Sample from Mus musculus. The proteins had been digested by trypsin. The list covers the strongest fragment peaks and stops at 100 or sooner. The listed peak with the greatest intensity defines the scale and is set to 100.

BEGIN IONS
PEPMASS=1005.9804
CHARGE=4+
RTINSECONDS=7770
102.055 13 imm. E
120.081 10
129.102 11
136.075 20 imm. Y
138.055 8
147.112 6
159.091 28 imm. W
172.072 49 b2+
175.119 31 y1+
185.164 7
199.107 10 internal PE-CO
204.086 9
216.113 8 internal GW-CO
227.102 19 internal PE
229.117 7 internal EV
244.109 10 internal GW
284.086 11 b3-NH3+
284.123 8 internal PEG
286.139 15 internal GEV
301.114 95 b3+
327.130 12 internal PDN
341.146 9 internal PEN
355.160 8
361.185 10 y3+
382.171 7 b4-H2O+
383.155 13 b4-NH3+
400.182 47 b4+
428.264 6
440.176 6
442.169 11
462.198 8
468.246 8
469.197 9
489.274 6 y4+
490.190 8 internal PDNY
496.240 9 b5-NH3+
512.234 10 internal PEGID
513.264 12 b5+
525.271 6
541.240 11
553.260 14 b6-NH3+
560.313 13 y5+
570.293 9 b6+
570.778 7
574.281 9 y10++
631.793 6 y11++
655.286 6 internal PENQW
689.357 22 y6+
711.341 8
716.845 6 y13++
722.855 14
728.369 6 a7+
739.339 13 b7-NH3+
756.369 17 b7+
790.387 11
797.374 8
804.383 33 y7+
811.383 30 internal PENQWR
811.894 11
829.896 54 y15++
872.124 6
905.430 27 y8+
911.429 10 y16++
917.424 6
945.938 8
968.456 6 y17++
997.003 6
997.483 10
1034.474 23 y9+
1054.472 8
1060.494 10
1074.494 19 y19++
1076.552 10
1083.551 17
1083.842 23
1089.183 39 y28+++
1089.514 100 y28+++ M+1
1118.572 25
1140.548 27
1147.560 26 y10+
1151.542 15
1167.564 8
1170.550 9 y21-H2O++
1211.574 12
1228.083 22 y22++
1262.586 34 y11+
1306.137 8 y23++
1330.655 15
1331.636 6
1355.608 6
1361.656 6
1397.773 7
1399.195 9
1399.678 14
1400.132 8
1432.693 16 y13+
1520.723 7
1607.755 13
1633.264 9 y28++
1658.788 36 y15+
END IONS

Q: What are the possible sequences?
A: NGEVLGWPENQWRPPLPDNYPEGIDLETDEAKADR
Certainty: high, 99%

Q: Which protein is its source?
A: Angiotensin-converting enzyme (Ace, P09470), residues 622 to 656 (other genes whose proteins hold it: 1).

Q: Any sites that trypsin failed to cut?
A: Yes; the enzyme missed 1, after K32.

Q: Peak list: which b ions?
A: b2, b3, b4, b5, b6 and b7.

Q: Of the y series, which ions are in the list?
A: y1, y3, y4, y5, y6, y7, y8, y9, y10, y11, y13, y15, y16, y17, y19, y22, y23 and y28.